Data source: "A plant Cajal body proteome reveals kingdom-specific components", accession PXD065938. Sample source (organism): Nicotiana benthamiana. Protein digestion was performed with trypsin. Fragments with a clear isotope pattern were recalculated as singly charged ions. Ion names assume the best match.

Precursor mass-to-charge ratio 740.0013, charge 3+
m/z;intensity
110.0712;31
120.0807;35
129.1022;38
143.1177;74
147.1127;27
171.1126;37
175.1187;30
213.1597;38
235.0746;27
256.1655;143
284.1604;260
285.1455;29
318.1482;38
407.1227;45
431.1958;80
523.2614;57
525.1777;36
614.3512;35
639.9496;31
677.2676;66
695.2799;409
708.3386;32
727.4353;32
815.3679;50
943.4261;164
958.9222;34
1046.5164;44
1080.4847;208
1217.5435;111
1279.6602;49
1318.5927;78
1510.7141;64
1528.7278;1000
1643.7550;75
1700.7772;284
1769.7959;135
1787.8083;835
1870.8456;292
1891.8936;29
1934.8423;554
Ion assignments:
* 110.0712 = imm(H)
* 120.0807 = imm(F)
* 143.1177 = int. GL-CO
* 171.1126 = int. GL
* 175.1187 = y1
* 235.0746 = int. M[+15.9949]S
* 256.1655 = a3
* 284.1604 = b3
* 318.1482 = int. GLM[+15.9949]
* 407.1227 = int. M[+15.9949]SGD
* 431.1958 = b4
* 523.2614 = y5
* 815.3679 = y7
* 943.4261 = y9
* 958.9222 = y18-H2O²⁺
* 1080.4847 = y10
* 1217.5435 = y11
* 1318.5927 = y12
* 1510.7141 = y14-H2O
* 1528.7278 = y14
* 1643.7550 = y15
* 1700.7772 = y16
* 1769.7959 = y17-H2O
* 1787.8083 = y17
* 1870.8456 = y18-CH4SO
* 1934.8423 = y18
Sequences that fit:
#1 [+42.0106]-AGLM[+15.9949]SGDPLTHHGAYEGGSFR (confidence 0.99)
Modified residues: acetylation on the N-terminus and oxidation on M4
Chemical formula: C95H140N28O32S
Calculated monoisotopic mass: 2216.9909 Da
Precursor mass error: -4.0 ppm
Bonds covered: 12 of 20
Order not fixed by the main ion series: A1-L3, P8-L9, G13-A14, Y15-E16, G17-F20